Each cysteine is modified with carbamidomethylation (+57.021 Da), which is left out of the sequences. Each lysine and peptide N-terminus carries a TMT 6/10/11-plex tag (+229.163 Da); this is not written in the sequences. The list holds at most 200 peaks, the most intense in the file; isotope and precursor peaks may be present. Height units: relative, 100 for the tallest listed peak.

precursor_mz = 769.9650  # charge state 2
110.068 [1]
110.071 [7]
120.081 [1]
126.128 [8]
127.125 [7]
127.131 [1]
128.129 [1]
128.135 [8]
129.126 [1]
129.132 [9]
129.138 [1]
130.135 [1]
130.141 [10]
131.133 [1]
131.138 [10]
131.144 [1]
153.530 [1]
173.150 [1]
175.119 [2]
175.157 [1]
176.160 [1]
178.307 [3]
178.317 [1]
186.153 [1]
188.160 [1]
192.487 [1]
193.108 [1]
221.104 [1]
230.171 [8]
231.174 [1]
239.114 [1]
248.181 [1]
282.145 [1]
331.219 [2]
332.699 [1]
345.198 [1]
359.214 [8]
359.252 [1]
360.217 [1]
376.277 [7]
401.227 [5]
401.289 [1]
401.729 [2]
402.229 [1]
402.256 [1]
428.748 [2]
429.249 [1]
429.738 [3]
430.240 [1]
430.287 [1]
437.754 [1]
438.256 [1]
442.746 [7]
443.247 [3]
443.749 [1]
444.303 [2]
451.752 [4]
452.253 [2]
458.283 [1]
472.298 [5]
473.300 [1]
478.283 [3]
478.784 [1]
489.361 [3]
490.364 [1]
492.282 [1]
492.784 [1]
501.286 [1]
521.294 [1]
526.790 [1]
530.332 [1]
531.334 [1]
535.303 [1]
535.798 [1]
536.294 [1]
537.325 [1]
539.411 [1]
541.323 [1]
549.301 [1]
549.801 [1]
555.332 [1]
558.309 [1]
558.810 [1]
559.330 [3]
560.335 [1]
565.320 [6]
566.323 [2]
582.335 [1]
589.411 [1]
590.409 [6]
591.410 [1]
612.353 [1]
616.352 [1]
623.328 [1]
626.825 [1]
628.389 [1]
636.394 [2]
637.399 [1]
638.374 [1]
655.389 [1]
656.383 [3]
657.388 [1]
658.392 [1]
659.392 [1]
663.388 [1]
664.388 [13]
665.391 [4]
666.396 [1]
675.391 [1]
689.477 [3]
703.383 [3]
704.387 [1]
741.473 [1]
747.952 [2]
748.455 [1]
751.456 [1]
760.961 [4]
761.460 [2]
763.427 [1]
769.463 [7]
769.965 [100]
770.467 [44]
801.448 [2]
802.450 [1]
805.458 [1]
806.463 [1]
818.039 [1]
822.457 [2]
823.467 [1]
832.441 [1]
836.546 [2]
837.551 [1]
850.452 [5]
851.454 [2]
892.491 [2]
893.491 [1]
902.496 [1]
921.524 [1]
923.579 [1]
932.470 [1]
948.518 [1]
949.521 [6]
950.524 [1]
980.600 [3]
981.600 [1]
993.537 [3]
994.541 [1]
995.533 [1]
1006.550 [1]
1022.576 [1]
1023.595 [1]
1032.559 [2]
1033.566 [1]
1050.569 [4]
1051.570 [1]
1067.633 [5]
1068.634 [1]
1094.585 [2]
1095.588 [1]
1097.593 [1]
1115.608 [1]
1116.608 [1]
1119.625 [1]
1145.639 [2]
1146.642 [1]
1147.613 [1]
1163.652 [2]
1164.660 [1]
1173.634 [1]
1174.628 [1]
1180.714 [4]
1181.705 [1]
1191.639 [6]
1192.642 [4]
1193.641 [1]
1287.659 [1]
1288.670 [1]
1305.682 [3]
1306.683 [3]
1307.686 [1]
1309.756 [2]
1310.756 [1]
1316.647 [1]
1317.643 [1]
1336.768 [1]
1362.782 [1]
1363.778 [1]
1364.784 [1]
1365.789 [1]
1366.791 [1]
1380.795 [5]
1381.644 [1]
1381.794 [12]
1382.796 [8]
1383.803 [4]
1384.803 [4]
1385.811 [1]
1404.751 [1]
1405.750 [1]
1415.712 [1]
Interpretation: ELSGSFVTLK (almost certain, 99%)
Modifications: only the fixed ones
Calculated mass: 1537.9121 Da
Error: +2.1 ppm
Matched intensity: 60%
Backbone bonds with an ion: 9 of 9
Neutral mass: 1537.915 Da
Fragment ions:
- p++, 769.97
- p++ isotope, 770.47
- tag reporter, 130.14
- tag reporter, 131.14
- tag reporter, 129.13
- cleaved tag, 230.17
- tag reporter, 126.13
- b1, 359.21
- tag reporter, 128.14
- y1, 376.28
- tag reporter, 127.13
- b7, 949.52
- y3, 590.41
- y8, 1067.63
- b6, 850.45
- b2, 472.30
- y9, 1180.71
- b8, 1050.57
- p-H2O++, 760.96
- y2, 489.36
- y7, 980.60
- b5, 703.38
- y4, 689.48
- b3, 559.33
- a1, 331.22
- y5, 836.55
- b9, 1163.65
- p-H2O++ isotope, 761.46
- a6, 822.46
- b8-H2O, 1032.56
- a2, 444.30
- b9-H2O, 1145.64
- b6 isotope, 851.45
- y8 isotope, 1068.63
- b4, 616.35
- y6, 923.58
- b1 isotope, 360.22
- b7 isotope, 950.52
- b8 isotope, 1051.57
- a5, 675.39
- y7 isotope, 981.60
- a7, 921.52
- tag reporter, 130.14
- b6-H2O, 832.44
- b5 isotope, 704.39
- tag reporter, 129.14
- tag reporter, 128.13
- b8-H2O isotope, 1033.57
- y2 isotope, 490.36
- y3 isotope, 591.41
- tag reporter, 127.13
- a8, 1022.58
- a3, 531.33
- tag reporter, 129.13
- b9 isotope, 1164.66
- cleaved tag isotope, 231.17
- b9-H2O isotope, 1146.64
- b3 isotope, 560.34
- tag reporter, 131.14
- a6 isotope, 823.47
- y1-NH3, 359.25
- y5 isotope, 837.55
- tag reporter, 131.13
- imm F, 120.08
- b2 isotope, 473.30
- b3-H2O, 541.32
Likely also present: ATYVHTVNPTTSFGAELIR [z=3] - y1 175.12, y3 401.29, b2 402.26, y4 530.33, b3 565.32, y6 658.39, b4 664.39, b5 801.45, y7 805.46, y8 892.49, b6 902.50, y9 993.54, y10 1094.59, b8 1115.61, y11 1191.64, y12 1305.68, y13 1404.75

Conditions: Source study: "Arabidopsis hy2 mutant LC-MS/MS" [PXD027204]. The sample was taken from Arabidopsis thaliana. Conditions of this sample: strain: Col-4; material: seedlings; genotype: wild type; medium: half-strength Murashige and Skoog, 1% sucrose, agar; fraction: 5. Proteins were cut into peptides with trypsin. MS/MS on Orbitrap Fusion Lumos, fragmentation by HCD.